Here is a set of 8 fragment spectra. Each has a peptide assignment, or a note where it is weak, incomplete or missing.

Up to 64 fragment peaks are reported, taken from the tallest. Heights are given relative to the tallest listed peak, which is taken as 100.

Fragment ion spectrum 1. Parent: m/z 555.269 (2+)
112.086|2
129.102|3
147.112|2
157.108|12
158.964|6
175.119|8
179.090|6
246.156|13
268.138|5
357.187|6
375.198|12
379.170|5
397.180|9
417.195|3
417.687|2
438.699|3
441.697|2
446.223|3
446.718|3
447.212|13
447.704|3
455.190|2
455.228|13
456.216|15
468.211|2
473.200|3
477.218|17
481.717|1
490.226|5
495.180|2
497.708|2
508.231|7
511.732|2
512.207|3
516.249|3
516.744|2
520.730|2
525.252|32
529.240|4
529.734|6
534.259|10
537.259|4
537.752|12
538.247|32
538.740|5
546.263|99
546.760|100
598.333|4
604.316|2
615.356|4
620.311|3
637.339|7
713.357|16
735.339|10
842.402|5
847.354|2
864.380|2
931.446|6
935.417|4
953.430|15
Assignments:
| m/z | ion |
|---|---|
| 175.119 | y1 |
| 246.156 | y2 |
| 397.180 | y3 |
| 512.207 | y4 |
| 455.228 | y7^2+ |
| 598.333 | b5 |
| 713.357 | b6 |
| 864.380 | b7 |
| 935.417 | b8 |
| 468.211 | b8^2+ |
| 157.108 | y1-H2O |
| 379.170 | y3-H2O |
| 495.180 | y4-NH3 |
| 446.223 | y7-H2O^2+ |
| 446.718 | y7-NH3^2+ |
| 847.354 | b7-NH3 |
| 546.263 | precursor-H2O^2+ |
| 546.760 | precursor-NH3^2+ |
| 112.086 | R-NH3 immonium |
Candidate: AEQLRDEAR, carrying a sodium ion in place of a proton (+21.982 Da) at an undetermined site [90%]
Protein's organism: Homo sapiens

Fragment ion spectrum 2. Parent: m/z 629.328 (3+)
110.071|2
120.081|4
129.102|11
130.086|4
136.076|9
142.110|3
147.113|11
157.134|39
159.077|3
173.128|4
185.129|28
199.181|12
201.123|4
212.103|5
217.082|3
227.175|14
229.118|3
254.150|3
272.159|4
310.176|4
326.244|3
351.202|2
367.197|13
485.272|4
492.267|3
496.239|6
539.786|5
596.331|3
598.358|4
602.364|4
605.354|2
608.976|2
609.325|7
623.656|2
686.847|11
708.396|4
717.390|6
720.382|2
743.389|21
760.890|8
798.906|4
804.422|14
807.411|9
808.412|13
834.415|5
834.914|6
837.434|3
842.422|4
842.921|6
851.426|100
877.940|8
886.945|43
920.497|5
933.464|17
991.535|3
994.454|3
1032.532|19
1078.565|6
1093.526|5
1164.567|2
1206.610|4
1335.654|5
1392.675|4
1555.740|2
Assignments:
| m/z | ion |
|---|---|
| 147.113 | y1 |
| 310.176 | y2 |
| 367.197 | y3 |
| 496.239 | y4 |
| 609.325 | y5 |
| 708.396 | y6 |
| 837.434 | y7 |
| 686.847 | y11^2+ |
| 743.389 | y12^2+ |
| 851.426 | y14^2+ |
| 886.945 | y15^2+ |
| 185.129 | b2 |
| 272.159 | b3 |
| 129.102 | y1-H2O |
| 130.086 | y1-NH3 |
| 798.906 | y13-H2O^2+ |
| 842.422 | y14-H2O^2+ |
| 877.940 | y15-H2O^2+ |
| 254.150 | b3-H2O |
| 157.134 | a2 |
| 623.656 | precursor-NH3^3+ |
| 159.077 | int AS |
| 201.123 | int EV-CO |
| 217.082 | int SE |
| 229.118 | int EV |
| 110.071 | H immonium |
| 136.076 | Y immonium |
| 842.921 | y14-H2O^2+ isotope |
Candidate: LASELNH(+57.02)VQEVLEGYK [70%]

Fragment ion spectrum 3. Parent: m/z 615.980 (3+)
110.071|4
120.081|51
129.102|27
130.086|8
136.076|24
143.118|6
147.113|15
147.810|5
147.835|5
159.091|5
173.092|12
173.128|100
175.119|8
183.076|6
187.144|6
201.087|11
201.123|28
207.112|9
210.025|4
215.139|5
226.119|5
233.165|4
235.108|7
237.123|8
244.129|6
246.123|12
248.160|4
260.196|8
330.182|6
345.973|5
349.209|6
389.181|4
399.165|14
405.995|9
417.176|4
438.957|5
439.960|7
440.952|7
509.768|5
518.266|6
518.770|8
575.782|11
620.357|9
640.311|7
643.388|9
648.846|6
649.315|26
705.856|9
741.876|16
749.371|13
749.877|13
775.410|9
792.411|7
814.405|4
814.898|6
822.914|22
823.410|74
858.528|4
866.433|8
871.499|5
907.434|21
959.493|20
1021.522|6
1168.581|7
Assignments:
| m/z | ion |
|---|---|
| 147.113 | y1 |
| 260.196 | y2 |
| 187.144 | y3^2+ |
| 1021.522 | y8 |
| 1168.581 | y9 |
| 648.846 | y10^2+ |
| 741.876 | y12^2+ |
| 823.410 | y13^2+ |
| 201.123 | b2 |
| 129.102 | y1-H2O |
| 130.086 | y1-NH3 |
| 814.405 | y13-H2O^2+ |
| 814.898 | y13-NH3^2+ |
| 173.128 | a2 |
| 120.081 | F immonium |
| 136.076 | Y immonium |
Candidate: SIYGEKFEDE(+14.02)NFILK [30%]; SIYGEKFE(+14.02)DENFILK [30%]; SIYGEKFED(+14.02)ENFILK [25%]
The site of the modification is ambiguous.
Protein's organism: Homo sapiens

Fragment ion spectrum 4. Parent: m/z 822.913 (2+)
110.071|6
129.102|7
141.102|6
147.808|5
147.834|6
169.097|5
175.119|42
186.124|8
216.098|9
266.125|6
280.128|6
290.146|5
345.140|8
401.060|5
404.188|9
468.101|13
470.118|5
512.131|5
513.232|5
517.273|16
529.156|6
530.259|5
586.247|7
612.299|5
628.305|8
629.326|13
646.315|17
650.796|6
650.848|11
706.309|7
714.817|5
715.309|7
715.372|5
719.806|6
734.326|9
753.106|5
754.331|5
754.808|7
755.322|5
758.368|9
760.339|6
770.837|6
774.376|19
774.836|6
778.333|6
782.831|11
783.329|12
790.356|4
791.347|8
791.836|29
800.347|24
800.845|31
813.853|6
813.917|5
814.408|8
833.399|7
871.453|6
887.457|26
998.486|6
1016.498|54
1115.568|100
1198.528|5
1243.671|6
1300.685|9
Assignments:
| m/z | ion |
|---|---|
| 175.119 | y1 |
| 290.146 | y2 |
| 404.188 | y3 |
| 517.273 | y4 |
| 646.315 | y5 |
| 774.376 | y6 |
| 887.457 | y7 |
| 1016.498 | y8 |
| 1115.568 | y9 |
| 1300.685 | y10 |
| 650.848 | y10^2+ |
| 715.372 | y11^2+ |
| 216.098 | b2 |
| 345.140 | b3 |
| 530.259 | b4 |
| 629.326 | b5 |
| 758.368 | b6 |
| 871.453 | b7 |
| 628.305 | y5-H2O |
| 998.486 | y8-H2O |
| 513.232 | b4-NH3 |
| 612.299 | b5-NH3 |
Candidate: TNEK(+57.02)VELQELNDR [75%]

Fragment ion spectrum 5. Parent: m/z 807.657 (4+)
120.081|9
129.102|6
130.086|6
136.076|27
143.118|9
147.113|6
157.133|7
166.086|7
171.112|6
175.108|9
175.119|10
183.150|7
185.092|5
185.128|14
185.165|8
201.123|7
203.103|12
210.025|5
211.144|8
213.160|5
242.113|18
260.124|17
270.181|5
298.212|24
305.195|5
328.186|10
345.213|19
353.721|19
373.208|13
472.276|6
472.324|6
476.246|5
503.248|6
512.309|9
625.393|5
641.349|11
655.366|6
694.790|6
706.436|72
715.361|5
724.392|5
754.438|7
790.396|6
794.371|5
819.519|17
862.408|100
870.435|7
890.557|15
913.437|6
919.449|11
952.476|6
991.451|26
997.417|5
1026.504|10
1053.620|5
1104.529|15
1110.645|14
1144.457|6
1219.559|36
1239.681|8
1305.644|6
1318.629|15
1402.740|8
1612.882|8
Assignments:
| m/z | ion |
|---|---|
| 175.119 | y1 |
| 472.324 | y4 |
| 305.195 | y5^2+ |
| 706.436 | y6 |
| 353.721 | y6^2+ |
| 819.519 | y7 |
| 890.557 | y8 |
| 1053.620 | y9 |
| 1110.645 | y10 |
| 1239.681 | y11 |
| 1402.740 | y12 |
| 1612.882 | y14 |
| 870.435 | y24^3+ |
| 952.476 | y26^3+ |
| 203.103 | b2 |
| 260.124 | b3 |
| 373.208 | b4 |
| 472.276 | b5 |
| 913.437 | b18^2+ |
| 185.092 | b2-H2O |
| 242.113 | b3-H2O |
| 175.108 | a2 |
| 345.213 | a4 |
| 143.118 | int GI-CO |
| 157.133 | int AL-CO |
| 171.112 | int GI |
| 183.150 | int PI-CO |
| 185.128 | int AL |
| 185.165 | int IV-CO |
| 201.123 | int VT |
| 211.144 | int PI |
| 213.160 | int IV |
| 270.181 | int GIV |
| 298.212 | int AIL |
| 503.248 | int PIYE |
| 136.076 | Y immonium |
Candidate: TTGIVM(+15.99)DS(+27.99)GDGVTHTVPIYEGYALPHAILR [35%]; TTGIVM(+15.99)DSGDGVTHT(+27.99)VPIYEGYALPHAILR [20%]; TTGIVM(+15.99)DSGDGVT(+27.99)HTVPIYEGYALPHAILR [20%]
The site of the modification is ambiguous.

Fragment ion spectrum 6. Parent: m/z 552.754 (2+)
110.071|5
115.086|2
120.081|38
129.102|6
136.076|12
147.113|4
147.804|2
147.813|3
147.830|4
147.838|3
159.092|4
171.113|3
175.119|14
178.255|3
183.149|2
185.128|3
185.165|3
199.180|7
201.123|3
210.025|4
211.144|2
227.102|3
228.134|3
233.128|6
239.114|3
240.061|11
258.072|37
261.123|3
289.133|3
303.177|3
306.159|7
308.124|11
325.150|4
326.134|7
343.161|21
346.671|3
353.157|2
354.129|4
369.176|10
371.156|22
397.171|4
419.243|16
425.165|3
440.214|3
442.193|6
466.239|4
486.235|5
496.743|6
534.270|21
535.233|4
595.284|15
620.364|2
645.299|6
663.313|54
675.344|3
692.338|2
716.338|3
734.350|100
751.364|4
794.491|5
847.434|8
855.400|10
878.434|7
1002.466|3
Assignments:
| m/z | ion |
|---|---|
| 175.119 | y1 |
| 306.159 | y2 |
| 419.243 | y3 |
| 534.270 | y4 |
| 663.313 | y5 |
| 734.350 | y6 |
| 847.434 | y7 |
| 258.072 | b2 |
| 371.156 | b3 |
| 442.193 | b4 |
| 289.133 | y2-NH3 |
| 645.299 | y5-H2O |
| 716.338 | y6-H2O |
| 240.061 | b2-H2O |
| 354.129 | b3-NH3 |
| 425.165 | b4-NH3 |
| 343.161 | a3 |
| 185.128 | int LA |
| 228.134 | int NL |
Candidate: (+27.99)-DNLAEDIMR [80%]

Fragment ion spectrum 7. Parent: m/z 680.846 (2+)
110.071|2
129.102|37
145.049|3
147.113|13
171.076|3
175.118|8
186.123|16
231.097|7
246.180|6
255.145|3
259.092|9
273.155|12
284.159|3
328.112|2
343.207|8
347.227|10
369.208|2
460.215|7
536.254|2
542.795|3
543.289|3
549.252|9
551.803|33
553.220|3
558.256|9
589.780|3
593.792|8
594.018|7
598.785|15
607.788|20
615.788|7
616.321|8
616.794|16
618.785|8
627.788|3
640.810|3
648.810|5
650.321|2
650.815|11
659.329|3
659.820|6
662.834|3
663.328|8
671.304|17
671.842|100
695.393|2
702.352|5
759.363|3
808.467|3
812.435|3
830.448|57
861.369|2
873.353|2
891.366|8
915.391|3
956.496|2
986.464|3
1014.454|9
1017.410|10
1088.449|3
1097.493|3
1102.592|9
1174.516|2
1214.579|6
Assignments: -
Candidate: none found

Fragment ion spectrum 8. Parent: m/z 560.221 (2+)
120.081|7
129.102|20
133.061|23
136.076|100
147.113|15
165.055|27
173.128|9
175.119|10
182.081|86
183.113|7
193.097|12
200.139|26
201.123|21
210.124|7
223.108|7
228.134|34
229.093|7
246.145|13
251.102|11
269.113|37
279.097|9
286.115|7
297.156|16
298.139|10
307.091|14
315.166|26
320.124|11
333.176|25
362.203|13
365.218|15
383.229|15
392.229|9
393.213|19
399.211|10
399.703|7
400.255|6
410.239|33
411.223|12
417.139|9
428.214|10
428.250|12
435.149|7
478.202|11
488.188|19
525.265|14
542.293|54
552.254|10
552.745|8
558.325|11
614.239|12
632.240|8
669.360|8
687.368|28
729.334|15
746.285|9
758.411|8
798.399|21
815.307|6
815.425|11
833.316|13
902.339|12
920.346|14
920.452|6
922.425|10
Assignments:
| m/z | ion |
|---|---|
| 182.081 | y1 |
| 269.113 | y2 |
| 614.239 | y7 |
| 229.093 | b4 |
| 286.115 | b5 |
| 251.102 | y2-H2O |
| 488.188 | b7-H2O |
| 632.240 | b9-H2O |
| 746.285 | b11-H2O |
| 833.316 | b12-H2O |
| 920.346 | b13-H2O |
| 136.076 | Y immonium |
Candidate: GGGGGGYGSGGSSY [90%]
Elemental formula: C45H62N14O20 | Monoisotopic mass: 1118.4265 Da | Intensity explained: 30% | Protein's organism: Homo sapiens

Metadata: The biological source of the sample is Homo sapiens. Protein digestion was performed with trypsin. Data were collected on Orbitrap Fusion Lumos.